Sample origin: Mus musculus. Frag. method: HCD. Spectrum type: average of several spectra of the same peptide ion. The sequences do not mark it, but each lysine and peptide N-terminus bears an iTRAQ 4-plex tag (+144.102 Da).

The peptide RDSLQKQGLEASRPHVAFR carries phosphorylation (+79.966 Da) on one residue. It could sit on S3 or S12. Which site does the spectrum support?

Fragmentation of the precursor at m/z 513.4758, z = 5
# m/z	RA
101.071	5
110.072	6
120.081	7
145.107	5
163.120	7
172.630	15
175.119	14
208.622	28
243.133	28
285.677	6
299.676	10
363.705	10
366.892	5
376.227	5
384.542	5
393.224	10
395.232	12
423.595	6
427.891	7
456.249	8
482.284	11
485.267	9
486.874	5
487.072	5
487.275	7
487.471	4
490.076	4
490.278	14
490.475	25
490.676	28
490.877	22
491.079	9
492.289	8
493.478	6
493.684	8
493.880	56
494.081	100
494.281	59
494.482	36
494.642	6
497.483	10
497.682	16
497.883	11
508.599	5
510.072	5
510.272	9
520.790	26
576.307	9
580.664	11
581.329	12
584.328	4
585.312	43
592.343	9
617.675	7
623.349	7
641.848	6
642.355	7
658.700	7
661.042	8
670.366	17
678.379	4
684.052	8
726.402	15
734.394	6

Modification at S3 explains y9++ at 520.790, y10++ at 585.312 and y12++ at 670.366; modification at S12 does not. The site is S3, and the peptide is written RDS[Phospho]LQKQGLEASRPHVAFR.

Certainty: near certain, 99%
Annotated peaks: Q immonium 101.071 | H immonium 110.072 | F immonium 120.081 | cleaved tag 145.107 | y1+ 175.119 | b2++ 208.622 | b3-H3PO4++ 243.133 | b4-H3PO4++ 299.676 | y6++ 363.705 | y3+ 393.224 | b8+++ 427.891 | y8++ 485.267 | y4+ 492.289 | parent-H3PO4^5 493.880 | parent-H3PO4^5 iso1 494.081 | parent-H3PO4^5 iso2 494.281 | parent-H3PO4^5 iso3 494.482 | b10+++ 508.599 | parent-NH3^5 510.072 | parent-NH3^5 iso1 510.272 | y9++ 520.790 | y10-H2O++ 576.307 | y14+++ 580.664 | y10++ 585.312 | b8-H3PO4++ 592.343 | y15+++ 623.349 | y11++ 641.848 | y11++ iso1 642.355 | y16+++ 661.042 | y12++ 670.366 | y6+ 726.402 | y13++ 734.394